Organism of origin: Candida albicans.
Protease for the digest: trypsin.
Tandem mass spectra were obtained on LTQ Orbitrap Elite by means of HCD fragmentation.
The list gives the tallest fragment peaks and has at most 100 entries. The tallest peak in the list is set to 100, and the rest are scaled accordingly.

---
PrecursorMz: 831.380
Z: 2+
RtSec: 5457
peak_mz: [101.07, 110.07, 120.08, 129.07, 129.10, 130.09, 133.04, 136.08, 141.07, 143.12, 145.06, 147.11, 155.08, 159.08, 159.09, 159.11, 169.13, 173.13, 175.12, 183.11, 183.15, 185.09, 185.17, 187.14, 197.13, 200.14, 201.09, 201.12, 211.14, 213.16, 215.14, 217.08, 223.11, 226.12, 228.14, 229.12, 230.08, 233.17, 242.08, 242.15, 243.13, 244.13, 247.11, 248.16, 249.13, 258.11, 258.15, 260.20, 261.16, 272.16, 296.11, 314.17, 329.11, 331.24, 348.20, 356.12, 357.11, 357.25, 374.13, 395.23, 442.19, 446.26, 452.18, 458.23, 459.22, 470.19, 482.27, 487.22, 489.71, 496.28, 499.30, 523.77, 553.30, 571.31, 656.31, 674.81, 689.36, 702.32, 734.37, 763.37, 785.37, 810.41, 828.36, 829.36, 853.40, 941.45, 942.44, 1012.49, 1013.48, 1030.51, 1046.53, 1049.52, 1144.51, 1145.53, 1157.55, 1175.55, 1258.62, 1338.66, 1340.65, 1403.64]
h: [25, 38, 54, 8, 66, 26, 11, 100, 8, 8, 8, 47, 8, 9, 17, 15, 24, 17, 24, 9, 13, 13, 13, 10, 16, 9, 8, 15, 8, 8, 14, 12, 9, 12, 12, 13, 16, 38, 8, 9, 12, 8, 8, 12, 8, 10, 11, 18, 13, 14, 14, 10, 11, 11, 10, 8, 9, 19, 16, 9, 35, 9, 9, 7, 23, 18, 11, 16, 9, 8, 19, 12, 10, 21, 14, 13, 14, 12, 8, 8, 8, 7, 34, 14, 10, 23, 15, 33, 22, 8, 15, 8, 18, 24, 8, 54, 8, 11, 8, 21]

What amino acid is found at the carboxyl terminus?
Lysine, written K.

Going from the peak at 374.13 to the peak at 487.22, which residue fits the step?
Taking the difference yields 113.09, in agreement with leucine or isoleucine (L/I), residue mass 113.08.

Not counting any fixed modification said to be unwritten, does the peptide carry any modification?
Yes, it is modified: carbamidomethylation on C11.

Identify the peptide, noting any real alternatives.
- GSDNIYALGDC[Carbamidomethyl]TFTK: high, 99%

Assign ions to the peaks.
  120.08 immonium F
  129.10 y(1)-H2O
  130.09 y(1)-NH3
  133.04 immonium C(cam)
  136.08 immonium Y
  145.06 b(2)
  147.11 y(1)
  242.08 b(3)-H2O
  242.15 internal ALG
  248.16 y(2)
  348.20 internal IYA
  356.12 b(4)-H2O
  357.11 b(4)-NH3
  374.13 b(4)
  395.23 y(3)
  459.22 a(5)
  470.19 b(5)-NH3
  487.22 b(5)
  496.28 y(4)
  656.31 y(5)
  828.36 y(7)
  941.45 y(8)
  1012.49 y(9)
  1157.55 y(10)-H2O
  1175.55 y(10)

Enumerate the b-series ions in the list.
b2, b4 and b5.

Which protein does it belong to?
NADH:ubiquinone reductase (non-electrogenic) (YMX6, A0A1D8PQ66), residues 479 to 493.

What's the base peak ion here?
m/z 136.08 is immonium Y: the immonium ion of tyrosine.

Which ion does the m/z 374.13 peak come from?
The ion b(4) gives the peak at m/z 374.13; it corresponds to the first 4 residues (GSDN), charge 1+.